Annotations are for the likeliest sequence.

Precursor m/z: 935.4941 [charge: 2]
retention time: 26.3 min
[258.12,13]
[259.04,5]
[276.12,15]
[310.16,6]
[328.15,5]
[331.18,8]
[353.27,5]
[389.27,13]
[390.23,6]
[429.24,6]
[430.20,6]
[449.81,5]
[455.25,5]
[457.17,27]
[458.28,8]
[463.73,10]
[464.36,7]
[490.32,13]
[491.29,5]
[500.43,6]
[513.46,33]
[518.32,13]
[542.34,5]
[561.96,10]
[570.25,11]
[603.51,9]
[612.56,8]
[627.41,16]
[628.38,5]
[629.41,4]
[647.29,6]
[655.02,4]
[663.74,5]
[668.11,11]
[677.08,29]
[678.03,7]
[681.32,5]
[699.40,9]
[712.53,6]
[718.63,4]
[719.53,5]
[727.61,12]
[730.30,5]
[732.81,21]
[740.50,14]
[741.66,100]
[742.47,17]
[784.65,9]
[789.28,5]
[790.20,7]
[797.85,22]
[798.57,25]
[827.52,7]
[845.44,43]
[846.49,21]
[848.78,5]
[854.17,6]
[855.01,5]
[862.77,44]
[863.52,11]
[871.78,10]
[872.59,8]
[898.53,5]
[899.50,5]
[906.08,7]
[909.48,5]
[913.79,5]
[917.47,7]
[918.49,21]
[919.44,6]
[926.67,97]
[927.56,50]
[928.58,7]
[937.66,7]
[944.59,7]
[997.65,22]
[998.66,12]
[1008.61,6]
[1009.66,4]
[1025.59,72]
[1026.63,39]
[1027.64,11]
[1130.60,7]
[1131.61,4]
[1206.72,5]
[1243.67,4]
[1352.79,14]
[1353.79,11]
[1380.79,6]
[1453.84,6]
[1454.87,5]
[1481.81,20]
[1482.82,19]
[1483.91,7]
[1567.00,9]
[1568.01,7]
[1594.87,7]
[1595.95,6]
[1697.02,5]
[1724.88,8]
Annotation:
276.12 → y(2)
389.27 → y(3)
518.32 → y(4)
647.29 → y(5)
845.44 → y(7)
944.59 → y(8)
1130.60 → y(10)
1243.67 → y(11)
1380.79 → y(12)
353.27 → b(3)
490.32 → b(4)
627.41 → b(5)
740.50 → b(6)
1025.59 → b(9)
513.46 → b(9)(2+)
561.96 → b(10)(2+)
1352.79 → b(12)
677.08 → b(12)(2+)
1481.81 → b(13)
741.66 → b(13)(2+)
1594.87 → b(14)
862.77 → b(15)(2+)
258.12 → y(2)-H2O
827.52 → y(7)-H2O
909.48 → b(8)-NH3
1008.61 → b(9)-NH3
1206.72 → b(11)-NH3
712.53 → a(6)
898.53 → a(8)
997.65 → a(9)
1453.84 → a(13)
463.73 → b(8)(2+) or y(8)-H2O(2+)
926.67 → prec-H2O(2+)
491.29 → b(4) M+1
628.38 → b(5) M+1
846.49 → y(7) M+1
1009.66 → b(9)-NH3 M+1
1026.63 → b(9) M+1
1131.61 → y(10) M+1
1353.79 → b(12) M+1
1482.82 → b(13) M+1
1595.95 → b(14) M+1
Likeliest peptide: RPVHHLGEVPTEELEK
Certainty: near certain
Modified residues: none; Calculated mass: 1868.9745 Da; Precursor mass error: -0.4 ppm; Observed mass: 1868.974 Da; Order taken from the database: R1-V3, G7-E8

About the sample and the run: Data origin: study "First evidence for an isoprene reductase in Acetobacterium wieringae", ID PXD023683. The sample: organism: enrichment culture (Acetobacterium wieringae and Comamonas sp.); material: cells; medium: H2/bicarbonate minimal medium; treatment: no isoprene; time: 10 days. Digested with trypsin. Peptides were fragmented with HCD and the spectra were recorded on Orbitrap Fusion Lumos. Fragment tolerance: 0.5 m/z.